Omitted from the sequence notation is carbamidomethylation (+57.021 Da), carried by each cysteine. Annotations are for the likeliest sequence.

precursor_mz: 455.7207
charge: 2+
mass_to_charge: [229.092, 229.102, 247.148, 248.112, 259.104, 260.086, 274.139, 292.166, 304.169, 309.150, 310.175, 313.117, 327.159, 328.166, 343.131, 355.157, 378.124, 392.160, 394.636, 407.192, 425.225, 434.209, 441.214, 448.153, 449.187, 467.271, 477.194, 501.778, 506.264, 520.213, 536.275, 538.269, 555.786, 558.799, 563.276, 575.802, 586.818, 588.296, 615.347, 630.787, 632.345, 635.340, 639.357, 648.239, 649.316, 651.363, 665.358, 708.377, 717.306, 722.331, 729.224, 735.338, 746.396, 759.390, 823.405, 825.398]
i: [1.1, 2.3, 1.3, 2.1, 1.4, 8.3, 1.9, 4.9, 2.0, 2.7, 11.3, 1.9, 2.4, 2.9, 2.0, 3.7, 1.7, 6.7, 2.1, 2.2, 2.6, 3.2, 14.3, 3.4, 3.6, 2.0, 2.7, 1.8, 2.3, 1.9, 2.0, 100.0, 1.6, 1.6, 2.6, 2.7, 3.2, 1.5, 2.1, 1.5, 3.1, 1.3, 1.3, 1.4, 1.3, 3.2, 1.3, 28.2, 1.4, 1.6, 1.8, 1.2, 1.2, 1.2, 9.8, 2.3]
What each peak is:
y(2) +YK: 310.175
y(3) +M: 441.214
y(4) +P: 538.269
y(5) +I: 651.363
y(6) +G: 708.377
y(7) +D: 823.405
b(3) +SDG: 260.086
y(2)-18: 292.166
b(4)-18: 355.157
internal-PM: 229.102
internal-PMY: 392.160
Proposed peptide: SDGIPMYK, 0.99
PTMs: none | Molecular formula: C40H63N9O13S | Error: +0.3 ppm | Explained intensity: 68% | Bond coverage: 6 of 7 | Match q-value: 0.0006 | Source protein: Testin (TES, Q9UGI8) | Location: 81-88

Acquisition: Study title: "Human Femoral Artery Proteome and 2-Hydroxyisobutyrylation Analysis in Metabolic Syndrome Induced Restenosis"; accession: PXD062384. The analysed material came from Homo sapiens. The protease used was trypsin. Spectra were acquired on timsTOF Pro. Fragment peaks have been charge-reduced to 1+ wherever their charge could be determined.